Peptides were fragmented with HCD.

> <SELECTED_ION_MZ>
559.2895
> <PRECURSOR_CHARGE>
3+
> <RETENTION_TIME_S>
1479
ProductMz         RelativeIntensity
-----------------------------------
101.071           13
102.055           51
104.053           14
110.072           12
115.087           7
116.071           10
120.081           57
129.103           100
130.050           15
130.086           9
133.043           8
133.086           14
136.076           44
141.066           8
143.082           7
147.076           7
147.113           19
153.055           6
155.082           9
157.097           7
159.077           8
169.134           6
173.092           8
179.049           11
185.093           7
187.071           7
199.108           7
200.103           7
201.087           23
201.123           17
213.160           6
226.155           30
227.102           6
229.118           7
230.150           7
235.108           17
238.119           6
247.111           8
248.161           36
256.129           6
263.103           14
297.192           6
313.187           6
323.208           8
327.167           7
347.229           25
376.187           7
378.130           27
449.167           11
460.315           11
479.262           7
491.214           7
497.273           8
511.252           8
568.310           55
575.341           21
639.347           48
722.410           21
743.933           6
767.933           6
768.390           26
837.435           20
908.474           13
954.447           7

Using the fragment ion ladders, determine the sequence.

With a charge of 3+, the precursor at m/z 559.2895 amounts to 1674.847 Da as a neutral molecule.

Take water plus a proton (19.018) as the start and read the y series from the C-terminus:
y1 147.113: +128.095 = K
y2 248.161: +101.048 = T
y3 347.229: +99.068 = V
y4 460.315: +113.086 = L/I
y5 575.341: +115.026 = D
y6 722.410: +147.069 = F
y7 837.435: +115.025 = D
y8 908.474: +71.039 = A
From the last y ion up to MH+: 767.38 = residues left unassigned

b series, read from the N-terminus, beginning at a proton (1.007):
b2 226.155: +225.148 = a gap consistent with K + P
b3 313.187: +87.032 = S
b5 497.273: +184.086 = a gap consistent with P + S
b6 568.310: +71.037 = A
b7 639.347: +71.037 = A
b8 768.390: +129.043 = E
b10 954.447: +186.057 = a gap consistent with A + D, or E + G

What the steps support is {225.148}S{184.086}AAEADFDLVTK; they leave the rest open. Read L as L or I.

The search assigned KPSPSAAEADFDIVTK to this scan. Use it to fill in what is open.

KP weighs 225.148, for the gap of 225.148.
PS weighs 184.085, for the gap of 184.086.
The peptide's calculated mass is 1674.846 Da.

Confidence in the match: 99%
Fragment assignments: 129.10 [y1-H2O], 120.08 [immonium F], 568.31 [b6], 102.06 [immonium E], 639.35 [b7], 248.16 [y2], 226.16 [b2], 378.13 [internal-DFD], 768.39 [b8], 347.23 [y3], 201.09 [internal-AE], 575.34 [y5], 722.41 [y6], 837.44 [y7], 147.11 [y1], 201.12 [internal-VT], 235.11 [internal-DF-CO], 263.10 [internal-DF], 908.47 [y8], 460.32 [y4], 449.17 [internal-ADFD], 116.07 [y2-NH3²⁺], 130.09 [y1-NH3], 497.27 [b5], 159.08 [internal-SA], 511.25 [internal-PSPSAA], 141.07 [internal-SA-H2O], 173.09 [internal-AE-CO], 954.45 [b10], 229.12 [internal-DI], 187.07 [internal-AD], 376.19 [b8-NH3²⁺], 143.08 [internal-AA], 185.09 [internal-PS], 327.17 [internal-PSAA], 491.21 [internal-DFDI], 157.10 [b3²⁺], 479.26 [b5-H2O], 115.09 [internal-AA-CO], 230.15 [y2-H2O], 256.13 [internal-PSA], 238.12 [internal-PSA-H2O], 313.19 [b3], 213.16 [internal-IV]